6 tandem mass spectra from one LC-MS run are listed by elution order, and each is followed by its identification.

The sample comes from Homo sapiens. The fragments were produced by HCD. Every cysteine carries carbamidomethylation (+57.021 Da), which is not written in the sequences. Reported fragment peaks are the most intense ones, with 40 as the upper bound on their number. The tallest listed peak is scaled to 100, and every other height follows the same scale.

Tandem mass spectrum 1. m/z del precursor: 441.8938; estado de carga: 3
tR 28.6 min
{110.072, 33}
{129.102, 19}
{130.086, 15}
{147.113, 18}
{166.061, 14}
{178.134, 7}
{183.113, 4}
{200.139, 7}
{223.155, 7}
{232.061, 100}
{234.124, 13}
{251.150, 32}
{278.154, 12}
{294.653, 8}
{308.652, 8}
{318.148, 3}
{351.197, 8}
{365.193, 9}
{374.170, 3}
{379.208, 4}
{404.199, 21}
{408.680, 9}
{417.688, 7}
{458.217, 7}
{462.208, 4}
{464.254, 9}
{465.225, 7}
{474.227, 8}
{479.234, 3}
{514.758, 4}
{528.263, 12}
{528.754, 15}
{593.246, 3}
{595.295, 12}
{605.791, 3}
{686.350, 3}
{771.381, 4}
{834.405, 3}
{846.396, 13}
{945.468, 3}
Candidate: LHQVGGHMSVMK (prob. 99%)
Annotation:
{110.072, 33} "immonium H"
{129.102, 19} "y(1)-18"
{130.086, 15} "y(1)-17"
{147.113, 18} "y(1)"
{166.061, 14} "unknown"
{178.134, 7} "unknown"
{183.113, 4} "unknown"
{200.139, 7} "unknown"
{223.155, 7} "a(2)"
{232.061, 100} "unknown"
{234.124, 13} "unknown"
{251.150, 32} "b(2)"
{278.154, 12} "y(2)"
{294.653, 8} "unknown"
{308.652, 8} "unknown"
{318.148, 3} "internal MSV"
{351.197, 8} "unknown"
{365.193, 9} "b(7)(2+)"
{374.170, 3} "unknown"
{379.208, 4} "b(3)"
{404.199, 21} "y(11)(3+)"
{408.680, 9} "unknown"
{417.688, 7} "unknown"
{458.217, 7} "unknown"
{462.208, 4} "unknown"
{464.254, 9} "y(4)"
{465.225, 7} "b(9)-18(2+)"
{474.227, 8} "b(9)(2+)"
{479.234, 3} "unknown"
{514.758, 4} "b(10)-18(2+)"
{528.263, 12} "y(10)-18(2+)"
{528.754, 15} "y(10)-17(2+)"
{593.246, 3} "unknown"
{595.295, 12} "y(5)"
{605.791, 3} "y(11)(2+)"
{686.350, 3} "unknown"
{771.381, 4} "unknown"
{834.405, 3} "unknown"
{846.396, 13} "y(8)"
{945.468, 3} "y(9)"

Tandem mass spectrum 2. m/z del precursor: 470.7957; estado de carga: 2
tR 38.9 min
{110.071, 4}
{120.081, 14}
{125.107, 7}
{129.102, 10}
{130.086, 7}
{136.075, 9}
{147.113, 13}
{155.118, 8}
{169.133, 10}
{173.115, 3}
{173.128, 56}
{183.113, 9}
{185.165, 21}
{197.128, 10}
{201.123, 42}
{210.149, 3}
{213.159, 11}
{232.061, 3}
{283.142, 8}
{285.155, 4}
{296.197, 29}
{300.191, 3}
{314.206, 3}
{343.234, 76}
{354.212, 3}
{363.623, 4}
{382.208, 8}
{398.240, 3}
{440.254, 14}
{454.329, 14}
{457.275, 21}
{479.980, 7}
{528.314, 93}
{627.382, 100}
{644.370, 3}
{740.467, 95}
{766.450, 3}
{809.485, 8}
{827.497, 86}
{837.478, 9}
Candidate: LSLVANPVK (prob. 99%)
Annotation:
{110.071, 4} "unknown"
{120.081, 14} "unknown"
{125.107, 7} "unknown"
{129.102, 10} "y(1)-18"
{130.086, 7} "y(1)-17"
{136.075, 9} "unknown"
{147.113, 13} "y(1)"
{155.118, 8} "unknown"
{169.133, 10} "internal PV-28"
{173.115, 3} "unknown"
{173.128, 56} "a(2)"
{183.113, 9} "b(2)-18"
{185.165, 21} "internal LV-28"
{197.128, 10} "internal PV"
{201.123, 42} "b(2)"
{210.149, 3} "unknown"
{213.159, 11} "internal LV"
{232.061, 3} "unknown"
{283.142, 8} "internal ANP"
{285.155, 4} "internal VAN"
{296.197, 29} "b(3)-18"
{300.191, 3} "internal SLV"
{314.206, 3} "b(3)"
{343.234, 76} "y(3)"
{354.212, 3} "unknown"
{363.623, 4} "unknown"
{382.208, 8} "internal VANP"
{398.240, 3} "internal LVAN"
{440.254, 14} "y(4)-17"
{454.329, 14} "unknown"
{457.275, 21} "y(4)"
{479.980, 7} "unknown"
{528.314, 93} "y(5)"
{627.382, 100} "y(6)"
{644.370, 3} "unknown"
{740.467, 95} "y(7)"
{766.450, 3} "unknown"
{809.485, 8} "y(8)-18"
{827.497, 86} "y(8)"
{837.478, 9} "unknown"

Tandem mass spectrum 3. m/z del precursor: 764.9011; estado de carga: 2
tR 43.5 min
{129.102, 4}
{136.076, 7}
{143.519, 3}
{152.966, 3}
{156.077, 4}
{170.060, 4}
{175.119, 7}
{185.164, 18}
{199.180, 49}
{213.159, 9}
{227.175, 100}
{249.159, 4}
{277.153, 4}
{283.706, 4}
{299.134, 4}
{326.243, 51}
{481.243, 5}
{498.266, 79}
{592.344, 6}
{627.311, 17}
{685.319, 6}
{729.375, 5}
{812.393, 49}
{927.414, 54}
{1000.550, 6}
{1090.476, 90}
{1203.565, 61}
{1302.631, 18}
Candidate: LLVIYDGQEPPER (prob. 99%)
Annotation:
{129.102, 4} "unknown"
{136.076, 7} "immonium Y"
{143.519, 3} "unknown"
{152.966, 3} "unknown"
{156.077, 4} "unknown"
{170.060, 4} "unknown"
{175.119, 7} "y(1)"
{185.164, 18} "internal LV-28"
{199.180, 49} "a(2)"
{213.159, 9} "internal LV"
{227.175, 100} "b(2)"
{249.159, 4} "internal IY-28"
{277.153, 4} "internal IY"
{283.706, 4} "unknown"
{299.134, 4} "unknown"
{326.243, 51} "b(3)"
{481.243, 5} "y(4)-17"
{498.266, 79} "y(4)"
{592.344, 6} "unknown"
{627.311, 17} "y(5)"
{685.319, 6} "unknown"
{729.375, 5} "unknown"
{812.393, 49} "y(7)"
{927.414, 54} "y(8)"
{1000.550, 6} "unknown"
{1090.476, 90} "y(9)"
{1203.565, 61} "y(10)"
{1302.631, 18} "y(11)"

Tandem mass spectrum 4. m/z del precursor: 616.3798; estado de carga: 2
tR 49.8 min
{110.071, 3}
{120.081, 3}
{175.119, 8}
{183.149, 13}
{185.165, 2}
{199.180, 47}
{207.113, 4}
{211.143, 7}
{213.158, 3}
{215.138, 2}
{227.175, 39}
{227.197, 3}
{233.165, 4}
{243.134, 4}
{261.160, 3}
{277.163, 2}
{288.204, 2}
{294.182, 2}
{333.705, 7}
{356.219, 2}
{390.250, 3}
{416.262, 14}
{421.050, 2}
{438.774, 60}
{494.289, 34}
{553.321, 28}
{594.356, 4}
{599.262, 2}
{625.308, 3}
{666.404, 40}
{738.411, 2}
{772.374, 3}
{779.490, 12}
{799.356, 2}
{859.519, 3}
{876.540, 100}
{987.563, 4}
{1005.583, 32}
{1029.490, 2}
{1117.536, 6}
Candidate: LLEPILHQLR (prob. 99%)
Annotation:
{110.071, 3} "immonium H"
{120.081, 3} "unknown"
{175.119, 8} "y(1)"
{183.149, 13} "internal PI-28"
{185.165, 2} "unknown"
{199.180, 47} "a(2)"
{207.113, 4} "unknown"
{211.143, 7} "internal PI"
{213.158, 3} "unknown"
{215.138, 2} "internal LE-28"
{227.175, 39} "b(2)"
{227.197, 3} "unknown"
{233.165, 4} "unknown"
{243.134, 4} "internal LE"
{261.160, 3} "unknown"
{277.163, 2} "unknown"
{288.204, 2} "y(2)"
{294.182, 2} "unknown"
{333.705, 7} "y(5)(2+)"
{356.219, 2} "b(3)"
{390.250, 3} "y(6)(2+)"
{416.262, 14} "y(3)"
{421.050, 2} "unknown"
{438.774, 60} "y(7)(2+)"
{494.289, 34} "y(8)-18(2+)"
{553.321, 28} "y(4)"
{594.356, 4} "unknown"
{599.262, 2} "unknown"
{625.308, 3} "unknown"
{666.404, 40} "y(5)"
{738.411, 2} "unknown"
{772.374, 3} "unknown"
{779.490, 12} "y(6)"
{799.356, 2} "unknown"
{859.519, 3} "y(7)-17"
{876.540, 100} "y(7)"
{987.563, 4} "unknown"
{1005.583, 32} "y(8)"
{1029.490, 2} "unknown"
{1117.536, 6} "unknown"

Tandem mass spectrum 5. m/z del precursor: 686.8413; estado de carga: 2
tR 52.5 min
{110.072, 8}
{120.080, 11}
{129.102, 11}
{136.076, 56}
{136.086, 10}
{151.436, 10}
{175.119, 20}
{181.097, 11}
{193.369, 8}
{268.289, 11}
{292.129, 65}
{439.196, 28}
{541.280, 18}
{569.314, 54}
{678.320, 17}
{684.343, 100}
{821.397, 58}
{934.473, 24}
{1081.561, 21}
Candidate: YQFLHN[Deamidated]GSHLR (prob. 99%)
Annotation:
{110.072, 8} "immonium H"
{120.080, 11} "immonium F"
{129.102, 11} "unknown"
{136.076, 56} "immonium Y"
{136.086, 10} "unknown"
{151.436, 10} "unknown"
{175.119, 20} "y(1)"
{181.097, 11} "unknown"
{193.369, 8} "unknown"
{268.289, 11} "unknown"
{292.129, 65} "b(2)"
{439.196, 28} "b(3)"
{541.280, 18} "y(9)(2+)"
{569.314, 54} "y(5)"
{678.320, 17} "prec-17(2+)"
{684.343, 100} "y(6)"
{821.397, 58} "y(7)"
{934.473, 24} "unknown"
{1081.561, 21} "y(9)"

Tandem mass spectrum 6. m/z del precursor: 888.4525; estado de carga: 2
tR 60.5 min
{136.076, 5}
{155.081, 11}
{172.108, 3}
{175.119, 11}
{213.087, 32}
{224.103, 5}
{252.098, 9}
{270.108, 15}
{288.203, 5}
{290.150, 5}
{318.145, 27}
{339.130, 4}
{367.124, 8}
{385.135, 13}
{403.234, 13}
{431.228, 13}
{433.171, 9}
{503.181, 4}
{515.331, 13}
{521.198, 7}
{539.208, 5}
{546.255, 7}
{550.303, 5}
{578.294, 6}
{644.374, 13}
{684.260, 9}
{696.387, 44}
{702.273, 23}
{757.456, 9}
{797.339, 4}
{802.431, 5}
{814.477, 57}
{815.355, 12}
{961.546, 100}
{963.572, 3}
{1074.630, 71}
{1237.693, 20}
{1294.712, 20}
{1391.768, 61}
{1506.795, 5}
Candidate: DGPDPGYIFGLENLIR (prob. 99%)
Annotation:
{136.076, 5} "immonium Y"
{155.081, 11} "internal GP"
{172.108, 3} "unknown"
{175.119, 11} "y(1)"
{213.087, 32} "internal PD"
{224.103, 5} "unknown"
{252.098, 9} "b(3)-18"
{270.108, 15} "b(3)"
{288.203, 5} "y(2)"
{290.150, 5} "unknown"
{318.145, 27} "internal PGY"
{339.130, 4} "unknown"
{367.124, 8} "b(4)-18"
{385.135, 13} "b(4)"
{403.234, 13} "unknown"
{431.228, 13} "internal PGYI"
{433.171, 9} "internal DPGY"
{503.181, 4} "unknown"
{515.331, 13} "y(4)"
{521.198, 7} "b(6)-18"
{539.208, 5} "b(6)"
{546.255, 7} "unknown"
{550.303, 5} "unknown"
{578.294, 6} "internal PGYIF"
{644.374, 13} "y(5)"
{684.260, 9} "b(7)-18"
{696.387, 44} "y(12)(2+)"
{702.273, 23} "b(7)"
{757.456, 9} "y(6)"
{797.339, 4} "b(8)-18"
{802.431, 5} "y(14)(2+)"
{814.477, 57} "y(7)"
{815.355, 12} "b(8)"
{961.546, 100} "y(8)"
{963.572, 3} "unknown"
{1074.630, 71} "y(9)"
{1237.693, 20} "y(10)"
{1294.712, 20} "y(11)"
{1391.768, 61} "y(12)"
{1506.795, 5} "y(13)"